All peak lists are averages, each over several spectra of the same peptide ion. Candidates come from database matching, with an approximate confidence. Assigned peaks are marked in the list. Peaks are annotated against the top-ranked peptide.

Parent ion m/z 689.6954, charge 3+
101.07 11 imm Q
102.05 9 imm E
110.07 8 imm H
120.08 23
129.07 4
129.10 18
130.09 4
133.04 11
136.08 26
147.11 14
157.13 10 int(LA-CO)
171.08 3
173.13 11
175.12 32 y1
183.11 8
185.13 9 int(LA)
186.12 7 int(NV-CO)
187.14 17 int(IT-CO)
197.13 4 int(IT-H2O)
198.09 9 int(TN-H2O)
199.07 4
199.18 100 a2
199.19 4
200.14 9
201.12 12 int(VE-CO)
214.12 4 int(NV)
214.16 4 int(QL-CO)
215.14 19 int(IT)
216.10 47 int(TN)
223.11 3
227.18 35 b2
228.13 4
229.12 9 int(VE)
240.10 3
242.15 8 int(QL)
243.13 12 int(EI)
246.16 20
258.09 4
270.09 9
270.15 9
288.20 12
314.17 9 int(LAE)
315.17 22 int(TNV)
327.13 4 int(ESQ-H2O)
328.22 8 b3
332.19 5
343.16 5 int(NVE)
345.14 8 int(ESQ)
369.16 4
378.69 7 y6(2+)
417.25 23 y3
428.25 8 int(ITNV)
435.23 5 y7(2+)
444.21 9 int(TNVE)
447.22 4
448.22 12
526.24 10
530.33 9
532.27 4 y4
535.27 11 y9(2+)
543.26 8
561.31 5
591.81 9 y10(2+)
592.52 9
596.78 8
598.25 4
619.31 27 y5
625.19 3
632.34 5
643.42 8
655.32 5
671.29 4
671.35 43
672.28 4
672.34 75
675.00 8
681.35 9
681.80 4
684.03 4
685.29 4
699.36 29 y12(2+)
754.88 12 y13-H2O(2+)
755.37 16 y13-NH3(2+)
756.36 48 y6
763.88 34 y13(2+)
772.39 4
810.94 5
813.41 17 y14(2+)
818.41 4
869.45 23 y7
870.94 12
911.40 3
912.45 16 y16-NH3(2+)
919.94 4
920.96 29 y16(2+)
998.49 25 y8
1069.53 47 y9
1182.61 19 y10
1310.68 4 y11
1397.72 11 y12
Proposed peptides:
* LITNVESQLAEIHSDLER (confident)
Cleavages seen: 15 of 17

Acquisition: Origin (species): Homo sapiens. Fragmentation = HCD.